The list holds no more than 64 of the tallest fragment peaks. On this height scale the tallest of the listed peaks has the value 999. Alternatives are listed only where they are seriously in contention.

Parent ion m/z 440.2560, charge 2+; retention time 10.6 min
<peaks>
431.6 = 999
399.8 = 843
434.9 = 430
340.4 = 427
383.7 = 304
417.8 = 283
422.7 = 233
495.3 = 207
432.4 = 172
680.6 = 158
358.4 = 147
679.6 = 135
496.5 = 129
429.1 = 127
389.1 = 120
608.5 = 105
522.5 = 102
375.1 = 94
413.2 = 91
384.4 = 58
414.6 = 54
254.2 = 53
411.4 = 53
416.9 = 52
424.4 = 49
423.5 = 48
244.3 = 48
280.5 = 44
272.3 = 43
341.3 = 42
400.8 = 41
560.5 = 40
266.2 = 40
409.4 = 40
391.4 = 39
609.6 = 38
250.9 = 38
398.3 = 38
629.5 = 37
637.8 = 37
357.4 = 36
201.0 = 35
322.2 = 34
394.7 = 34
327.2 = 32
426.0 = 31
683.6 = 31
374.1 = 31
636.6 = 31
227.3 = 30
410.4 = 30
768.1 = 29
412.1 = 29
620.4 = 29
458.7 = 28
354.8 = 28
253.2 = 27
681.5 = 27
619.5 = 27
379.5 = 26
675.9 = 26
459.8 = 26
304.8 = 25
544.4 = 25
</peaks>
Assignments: y3 +NPK (358.4), y4 +H (495.3), y5 +I (608.5), y6 +A (679.6), y7^2+ +S (383.7), b3 +LSA (272.3), b5 +IH (522.5), b6 +N (636.6), y2-17 (227.3), y7-18^2+ (375.1), b6-17 (619.5), a4 (357.4), y6^2+ or y3-18 (340.4), precursor-18^2+ (431.6), y5 isotope (609.6)
Proposed peptide: LSAIHNPK
Confidence: high
PTMs: none | Mass error: +0.1 ppm | Intensity explained: 40% | Bond coverage: 6 of 7 | Neutral mass: 878.497 Da | Order not shown by the fragments: P7-K8

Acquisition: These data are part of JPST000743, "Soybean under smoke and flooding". Sample details: organism: Glycine max. Proteolytic enzyme: trypsin. The measurements were made on LTQ Orbitrap. Fragment masses are of low resolution, good to about 0.5 m/z.